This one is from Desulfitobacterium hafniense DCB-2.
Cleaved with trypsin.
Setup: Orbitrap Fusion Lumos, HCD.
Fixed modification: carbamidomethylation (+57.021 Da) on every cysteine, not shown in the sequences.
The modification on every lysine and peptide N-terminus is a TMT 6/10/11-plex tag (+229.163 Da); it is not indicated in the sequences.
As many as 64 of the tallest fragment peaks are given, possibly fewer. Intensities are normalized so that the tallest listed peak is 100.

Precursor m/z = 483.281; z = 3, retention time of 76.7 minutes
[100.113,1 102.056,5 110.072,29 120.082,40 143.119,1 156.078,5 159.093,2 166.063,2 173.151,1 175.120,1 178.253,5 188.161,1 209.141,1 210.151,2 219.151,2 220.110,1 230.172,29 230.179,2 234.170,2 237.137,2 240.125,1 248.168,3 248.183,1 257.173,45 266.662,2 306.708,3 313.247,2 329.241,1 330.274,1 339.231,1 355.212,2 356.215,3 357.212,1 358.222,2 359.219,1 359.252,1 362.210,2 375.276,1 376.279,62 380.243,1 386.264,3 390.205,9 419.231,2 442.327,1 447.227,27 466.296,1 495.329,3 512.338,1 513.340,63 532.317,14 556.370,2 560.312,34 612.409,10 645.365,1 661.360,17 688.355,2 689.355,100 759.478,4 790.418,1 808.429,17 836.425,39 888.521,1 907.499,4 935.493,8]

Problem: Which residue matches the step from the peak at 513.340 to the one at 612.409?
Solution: The spacing of 99.069 matches valine (V), whose residue mass is 99.068.

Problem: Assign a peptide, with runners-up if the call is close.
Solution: CGLEFVHK
Conf.: 99%
Runners-up: -

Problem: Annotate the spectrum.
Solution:
* 102.056 = immonium E
* 110.072 = immonium H
* 120.082 = immonium F
* 209.141 = internal VH-28
* 230.172 = intact tag
* 237.137 = internal VH
* 257.173 = y2^2
* 306.708 = y3^2
* 359.252 = y1-17
* 362.210 = a1
* 376.279 = y1
* 380.243 = y4^2
* 390.205 = b1
* 419.231 = a2
* 447.227 = b2
* 495.329 = y2-18
* 513.340 = y2
* 532.317 = a3
* 560.312 = b3
* 612.409 = y3
* 661.360 = a4
* 689.355 = b4
* 759.478 = y4
* 808.429 = a5
* 836.425 = b5
* 888.521 = y5
* 907.499 = a6
* 935.493 = b6

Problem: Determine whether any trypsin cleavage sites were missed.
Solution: It has none.

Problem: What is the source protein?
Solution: Cytoplasmic chaperone TorD family protein (Dhaf_0126, B8FZB2), residues 125 to 132.

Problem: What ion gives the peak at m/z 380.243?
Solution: m/z: 380.243 | Ion: y4^2 | Description: the last 4 residues (FVHK), charge 2+